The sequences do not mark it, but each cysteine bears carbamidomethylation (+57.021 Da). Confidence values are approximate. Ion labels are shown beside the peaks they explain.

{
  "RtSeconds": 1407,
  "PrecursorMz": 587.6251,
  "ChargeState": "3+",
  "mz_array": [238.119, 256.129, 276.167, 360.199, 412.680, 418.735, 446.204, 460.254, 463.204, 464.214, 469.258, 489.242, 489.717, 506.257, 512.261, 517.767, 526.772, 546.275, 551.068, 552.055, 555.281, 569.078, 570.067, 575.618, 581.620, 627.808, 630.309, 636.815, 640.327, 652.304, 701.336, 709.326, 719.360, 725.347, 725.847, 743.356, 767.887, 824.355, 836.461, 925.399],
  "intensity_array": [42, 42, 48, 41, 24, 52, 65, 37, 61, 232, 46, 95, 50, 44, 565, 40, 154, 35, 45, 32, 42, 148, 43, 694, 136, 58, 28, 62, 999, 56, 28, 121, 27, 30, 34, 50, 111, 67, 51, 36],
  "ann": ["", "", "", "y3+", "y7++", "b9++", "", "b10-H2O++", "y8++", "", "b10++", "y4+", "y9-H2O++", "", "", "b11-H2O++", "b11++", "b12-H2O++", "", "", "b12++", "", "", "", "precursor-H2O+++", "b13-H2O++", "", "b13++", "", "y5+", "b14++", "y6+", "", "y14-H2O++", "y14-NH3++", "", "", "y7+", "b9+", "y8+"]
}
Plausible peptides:
1. GVHTLGSLATDGYENAR, strong, 90%
Modified residues: none | Precursor mass error: +2.6 ppm | Share of listed intensity explained: 30% | Neutral mass: 1759.853 Da | Residues the ladder does not order: G1-A9, N15-R17

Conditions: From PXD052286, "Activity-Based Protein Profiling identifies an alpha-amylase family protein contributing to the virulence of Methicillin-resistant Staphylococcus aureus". Derived from Staphylococcus aureus. Activity-based protein profiling was used to find active retaining glycosidases in methicillin-resistant Staphylococcus aureus as possible drug targets. Live USA300 JE2 cells were labelled with a cocktail of three biotinylated glycosidase probes or with DMSO vehicle, in three biological replicates, and the probe-bound proteins were enriched on streptavidin and identified by LC-MS/MS. Candidate enzymes were then tested by CRISPRi silencing for growth, biofilm formation and virulence. Sample details: strain: USA300 JE2; material: cells; medium: tryptic soy agar with 100 mM MgCl2; time: 24 h growth; extract: streptavidin enrichment of probe-labelled proteins. Proteolytic enzyme: trypsin. The spectra come from LTQ Orbitrap, and fragmentation was by CID.